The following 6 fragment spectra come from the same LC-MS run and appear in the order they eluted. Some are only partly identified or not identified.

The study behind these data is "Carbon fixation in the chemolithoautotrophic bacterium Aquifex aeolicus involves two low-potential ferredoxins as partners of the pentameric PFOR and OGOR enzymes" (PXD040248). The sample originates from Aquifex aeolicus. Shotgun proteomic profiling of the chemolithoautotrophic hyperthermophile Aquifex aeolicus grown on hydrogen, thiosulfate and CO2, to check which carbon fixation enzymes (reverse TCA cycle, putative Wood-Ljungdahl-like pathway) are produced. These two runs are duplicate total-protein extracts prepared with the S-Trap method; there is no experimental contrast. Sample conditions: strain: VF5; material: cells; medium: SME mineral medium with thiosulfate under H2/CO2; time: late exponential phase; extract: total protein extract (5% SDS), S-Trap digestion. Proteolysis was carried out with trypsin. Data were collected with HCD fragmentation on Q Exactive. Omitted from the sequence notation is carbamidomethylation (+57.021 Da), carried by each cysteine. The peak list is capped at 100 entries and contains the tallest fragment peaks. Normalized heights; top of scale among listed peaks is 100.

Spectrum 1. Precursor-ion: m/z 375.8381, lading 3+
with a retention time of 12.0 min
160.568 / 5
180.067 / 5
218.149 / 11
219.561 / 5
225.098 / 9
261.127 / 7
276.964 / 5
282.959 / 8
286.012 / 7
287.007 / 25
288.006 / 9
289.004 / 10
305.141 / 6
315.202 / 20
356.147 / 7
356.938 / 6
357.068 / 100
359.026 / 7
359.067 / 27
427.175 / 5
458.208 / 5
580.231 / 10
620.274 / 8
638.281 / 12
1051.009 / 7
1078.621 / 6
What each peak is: 218.149: y2 | 225.098: b2 | 315.202: y3 | 458.208: y4-NH3 | 580.231: b5
Candidates, best first:
1) SHPEEACPAK 80%

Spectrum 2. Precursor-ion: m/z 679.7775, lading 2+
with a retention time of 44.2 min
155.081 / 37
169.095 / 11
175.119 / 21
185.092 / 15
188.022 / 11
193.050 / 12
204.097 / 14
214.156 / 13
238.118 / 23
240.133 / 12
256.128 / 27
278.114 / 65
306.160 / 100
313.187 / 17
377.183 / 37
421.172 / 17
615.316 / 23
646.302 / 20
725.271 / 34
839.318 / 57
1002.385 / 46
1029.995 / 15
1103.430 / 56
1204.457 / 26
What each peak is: 155.081: b2 | 175.119: y1 | 238.118: b3-H2O | 256.128: b3 | 278.114: int(YN) | 306.160: y2 | 725.271: y6 | 839.318: y7 | 1002.385: y8 | 1103.430: y9 | 1204.457: y10
Candidates, best first:
1) GPTTYNSCGN(+0.98)MR 99%
Intensity explained: 69%; Backbone bonds with an ion: 7 of 11

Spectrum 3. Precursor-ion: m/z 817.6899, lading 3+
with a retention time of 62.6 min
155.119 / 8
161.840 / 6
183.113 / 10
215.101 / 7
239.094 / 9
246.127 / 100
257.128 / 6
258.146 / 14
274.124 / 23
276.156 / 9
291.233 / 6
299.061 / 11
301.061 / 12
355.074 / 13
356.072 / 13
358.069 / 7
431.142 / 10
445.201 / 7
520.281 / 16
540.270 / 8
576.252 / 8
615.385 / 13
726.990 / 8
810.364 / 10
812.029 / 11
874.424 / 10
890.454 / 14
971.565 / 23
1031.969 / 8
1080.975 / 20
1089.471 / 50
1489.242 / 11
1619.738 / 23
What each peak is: 246.127: a2 | 258.146: y2-H2O | 274.124: b2 | 276.156: y2 | 431.142: int(N(+0.98)GEE) | 810.364: y13 2+ | 812.029: precursor-NH3 3+ | 874.424: y14 2+ | 890.454: y7 | 1031.969: y17 2+ | 1080.975: y18-NH3 2+ | 1089.471: y18 2+ | 1619.738: y13
Candidates, best first:
1) CLN(+0.98)GEEKPCDEVEVKEEEEK 85%
Intensity explained: 60%; Backbone bonds with an ion: 6 of 19

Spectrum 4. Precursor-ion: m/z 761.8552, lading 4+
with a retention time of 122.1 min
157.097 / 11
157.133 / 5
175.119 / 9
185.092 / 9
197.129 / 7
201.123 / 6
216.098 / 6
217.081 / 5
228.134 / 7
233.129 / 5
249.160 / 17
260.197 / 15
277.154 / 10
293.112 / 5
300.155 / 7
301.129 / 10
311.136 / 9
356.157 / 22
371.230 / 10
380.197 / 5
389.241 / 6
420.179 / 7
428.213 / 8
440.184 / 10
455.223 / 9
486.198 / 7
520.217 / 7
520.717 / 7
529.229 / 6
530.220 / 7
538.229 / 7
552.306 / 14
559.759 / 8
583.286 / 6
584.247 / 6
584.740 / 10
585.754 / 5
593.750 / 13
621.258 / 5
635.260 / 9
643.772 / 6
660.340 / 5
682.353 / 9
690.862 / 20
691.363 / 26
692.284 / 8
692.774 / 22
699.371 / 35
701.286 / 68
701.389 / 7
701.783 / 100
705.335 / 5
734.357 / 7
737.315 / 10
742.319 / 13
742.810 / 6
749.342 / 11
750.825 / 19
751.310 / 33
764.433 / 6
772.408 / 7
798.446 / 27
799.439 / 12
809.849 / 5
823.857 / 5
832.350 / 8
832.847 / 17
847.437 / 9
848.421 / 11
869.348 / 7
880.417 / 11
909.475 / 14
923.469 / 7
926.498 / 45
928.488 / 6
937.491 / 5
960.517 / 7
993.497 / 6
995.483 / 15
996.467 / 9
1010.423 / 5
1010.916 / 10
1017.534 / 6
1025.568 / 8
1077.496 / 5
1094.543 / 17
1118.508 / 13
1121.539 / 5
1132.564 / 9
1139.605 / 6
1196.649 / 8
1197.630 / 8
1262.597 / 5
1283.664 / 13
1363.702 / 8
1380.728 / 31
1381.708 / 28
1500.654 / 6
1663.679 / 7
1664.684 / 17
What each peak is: 157.097: int(PS-CO) | 185.092: int(PS) | 216.098: int(SQ) | 217.081: int(N(+0.98)T) | 228.134: int(VQ) | 260.197: y2 | 293.112: int(YE) | 301.129: b2 | 356.157: int(PSGN) | 371.230: y3-H2O | 389.241: y3 | 420.179: b3-H2O | 440.184: int(FYE) | 455.223: int(PSGNV) | 486.198: b8 2+ | 520.717: b9-H2O 2+ | 552.306: y4 | 583.286: int(PSGNVQ) | 584.740: b10-H2O 2+ | 593.750: b10 2+ | 635.260: b11-H2O 2+ | 682.353: y5-NH3 | 690.862: y12 2+ | 691.363: y12 2+ M+1 | 692.774: b12-H2O 2+ | 699.371: y5 | 701.783: b12 2+ | 742.319: b13-H2O 2+ | 742.810: b13-NH3 2+ | 751.310: b13 2+ | 772.408: y13 2+ | 798.446: y6 | 832.847: b14 2+ | 909.475: y7-NH3 | 926.498: y7 | 1010.423: b18 2+ | 1010.916: b18 2+ M+1 | 1025.568: y8 | 1139.605: y9 | 1196.649: y10 | 1283.664: y11 | 1363.702: y12-NH3 | 1380.728: y12 | 1664.684: b14
Candidates, best first:
1) HYHN(+0.98)TTDTSQTDVYPSGNVQVFYELK 70%
2) HYHNTTDTSQ(+0.98)TDVYPSGNVQVFYELK 20%

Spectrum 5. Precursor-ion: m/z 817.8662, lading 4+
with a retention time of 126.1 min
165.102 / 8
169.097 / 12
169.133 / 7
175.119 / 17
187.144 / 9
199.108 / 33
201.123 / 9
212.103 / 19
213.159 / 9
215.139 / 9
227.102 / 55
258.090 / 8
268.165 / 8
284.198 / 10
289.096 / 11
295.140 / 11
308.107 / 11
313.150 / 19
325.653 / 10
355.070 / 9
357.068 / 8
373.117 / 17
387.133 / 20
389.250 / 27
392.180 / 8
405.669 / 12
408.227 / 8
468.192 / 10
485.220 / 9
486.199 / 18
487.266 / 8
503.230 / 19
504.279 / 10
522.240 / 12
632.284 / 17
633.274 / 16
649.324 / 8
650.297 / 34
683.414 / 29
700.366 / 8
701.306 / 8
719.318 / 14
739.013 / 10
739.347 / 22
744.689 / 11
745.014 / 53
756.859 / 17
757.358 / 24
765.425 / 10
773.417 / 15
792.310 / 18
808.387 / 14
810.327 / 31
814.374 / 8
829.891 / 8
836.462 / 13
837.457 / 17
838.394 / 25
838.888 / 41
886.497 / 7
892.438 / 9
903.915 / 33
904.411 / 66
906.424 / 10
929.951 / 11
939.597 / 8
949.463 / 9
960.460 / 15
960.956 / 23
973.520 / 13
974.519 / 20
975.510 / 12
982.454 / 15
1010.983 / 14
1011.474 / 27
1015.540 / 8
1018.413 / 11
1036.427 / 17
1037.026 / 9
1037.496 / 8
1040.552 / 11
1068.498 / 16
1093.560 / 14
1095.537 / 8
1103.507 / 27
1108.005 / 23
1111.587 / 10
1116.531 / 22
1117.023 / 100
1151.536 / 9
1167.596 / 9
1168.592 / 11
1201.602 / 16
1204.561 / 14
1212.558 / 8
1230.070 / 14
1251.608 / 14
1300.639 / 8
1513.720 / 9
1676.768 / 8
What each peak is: 175.119: y1 | 187.144: int(TL-CO) | 199.108: int(PE-CO) | 212.103: int(PN) | 215.139: int(TL) | 227.102: int(PE) | 258.090: int(CP) | 289.096: b2 | 295.140: int(PNT-H2O) | 308.107: int(FC) | 313.150: int(PNT) | 373.117: b3-NH3 | 387.133: int(CPE) | 389.250: y3 | 485.220: b4-H2O | 486.199: b4-NH3 | 503.230: b4 | 504.279: y4 | 522.240: int(CTLF) | 632.284: b5-H2O | 633.274: b5-NH3 | 649.324: y11 2+ | 650.297: b5 | 745.014: y19 3+ | 757.358: y13 2+ | 792.310: b6-H2O | 810.327: b6 | 829.891: y14-H2O 2+ | 837.457: y7 | 838.888: y14 2+ | 904.411: y15 2+ | 960.460: y24 3+ | 960.956: y16 2+ | 974.519: y8 | 1011.474: y17 2+ | 1018.413: b8-H2O | 1036.427: b8 | 1068.498: y18 2+ | 1093.560: y9-H2O | 1108.005: y19-H2O 2+ | 1117.023: y19 2+ | 1168.592: y10 | 1230.070: y21 2+ | 1513.720: y13 | 1676.768: y14
Candidates, best first:
1) QCTLFCPEPNTLMYTDEGHHAYVN(+0.98)TLR 50%

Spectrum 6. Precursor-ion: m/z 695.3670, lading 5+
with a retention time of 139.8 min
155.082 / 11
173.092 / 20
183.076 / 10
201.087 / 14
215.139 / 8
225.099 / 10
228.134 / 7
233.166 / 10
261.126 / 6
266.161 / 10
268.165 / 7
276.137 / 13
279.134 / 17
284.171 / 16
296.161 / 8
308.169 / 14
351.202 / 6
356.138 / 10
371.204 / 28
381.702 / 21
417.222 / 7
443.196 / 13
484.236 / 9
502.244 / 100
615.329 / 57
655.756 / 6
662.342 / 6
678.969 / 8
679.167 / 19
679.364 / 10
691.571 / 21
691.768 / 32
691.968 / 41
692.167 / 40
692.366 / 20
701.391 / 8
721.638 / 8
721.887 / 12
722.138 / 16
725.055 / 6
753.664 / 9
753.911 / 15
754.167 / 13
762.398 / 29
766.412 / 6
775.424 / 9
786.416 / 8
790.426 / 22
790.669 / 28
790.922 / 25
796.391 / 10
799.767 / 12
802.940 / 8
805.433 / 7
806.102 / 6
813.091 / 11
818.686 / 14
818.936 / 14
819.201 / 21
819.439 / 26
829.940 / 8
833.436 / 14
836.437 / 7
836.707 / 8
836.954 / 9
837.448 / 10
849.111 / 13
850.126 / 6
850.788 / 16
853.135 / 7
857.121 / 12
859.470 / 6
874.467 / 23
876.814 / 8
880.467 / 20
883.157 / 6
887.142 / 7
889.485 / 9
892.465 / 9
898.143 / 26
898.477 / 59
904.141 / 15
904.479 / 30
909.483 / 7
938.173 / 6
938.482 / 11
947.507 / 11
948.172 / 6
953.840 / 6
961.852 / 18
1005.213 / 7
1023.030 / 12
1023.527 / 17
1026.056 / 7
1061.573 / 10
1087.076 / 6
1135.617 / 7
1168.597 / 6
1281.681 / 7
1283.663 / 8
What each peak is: 173.092: a2 | 183.076: b2-H2O | 201.087: b2 | 266.161: y2-H2O | 284.171: y2 | 296.161: b3-H2O | 308.169: y5 2+ | 356.138: int(MSH) | 371.204: y3 | 381.702: y6 2+ | 417.222: y7 2+ | 443.196: b4-H2O | 484.236: y4-H2O | 502.244: y4 | 615.329: y5 | 691.768: precursor-H2O 5+ | 691.968: precursor-NH3 5+ | 692.167: precursor-NH3 5+ M+1 | 692.366: precursor-NH3 5+ M+2 | 701.391: y12 2+ | 725.055: y19 3+ | 762.398: y6 | 790.922: b14-H2O 2+ | 829.940: y14 2+ | 833.436: y7 | 857.121: b22 3+ | 887.142: y23 3+ | 904.479: y8 | 909.483: b8-H2O | 1023.030: y18 2+ | 1023.527: y18 2+ M+1 | 1087.076: y19 2+
Candidates, best first:
1) EAIM(+15.99)KPQLMQ(+0.98)LKGLSEQELRDLAAFIMSHK 80%
2) EAIMKPQLM(+15.99)QLKGLSEQELRDLAAFIMSHK at M+1 5%